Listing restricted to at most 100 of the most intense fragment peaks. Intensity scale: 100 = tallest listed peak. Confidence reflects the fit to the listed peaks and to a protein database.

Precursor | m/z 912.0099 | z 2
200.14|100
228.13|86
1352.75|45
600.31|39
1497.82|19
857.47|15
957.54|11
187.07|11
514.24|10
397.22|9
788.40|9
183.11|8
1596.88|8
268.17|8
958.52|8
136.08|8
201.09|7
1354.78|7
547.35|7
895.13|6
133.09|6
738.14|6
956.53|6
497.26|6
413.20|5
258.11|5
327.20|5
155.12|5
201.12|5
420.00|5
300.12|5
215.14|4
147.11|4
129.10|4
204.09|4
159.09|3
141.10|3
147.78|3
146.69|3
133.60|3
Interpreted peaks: 147.11 is y1, 547.35 is y5, 857.47 is y7, 956.53 is y8, 1352.75 is y11, 228.13 is b2, 327.20 is b3, 129.10 is y1-H2O, 200.14 is a2, 183.11 is int. SL-H2O, 201.12 is int. SL, 397.22 is int. PWI, 136.08 is Y immonium, 159.09 is W immonium
Ranking:
1. NIVGSPWIVYFSLSLK, probable
Formula: C89H135N19O22; Calculated monoisotopic mass: 1822.0029 Da; Mass error: +1.3 ppm; Bonds covered: 7 of 15; Protein match: Signal peptidase I (lepB, A0ABD7CBR6); Protein positions: 235-250; Observed mass: 1822.005 Da; Residues the ladder does not order: N1-I2, G4-S5, P6-I8, Y10-F11, S12-L15

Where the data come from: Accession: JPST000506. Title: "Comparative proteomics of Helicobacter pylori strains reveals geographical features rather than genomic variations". The sample: organism: Helicobacter pylori. Proteins were cut into peptides with trypsin.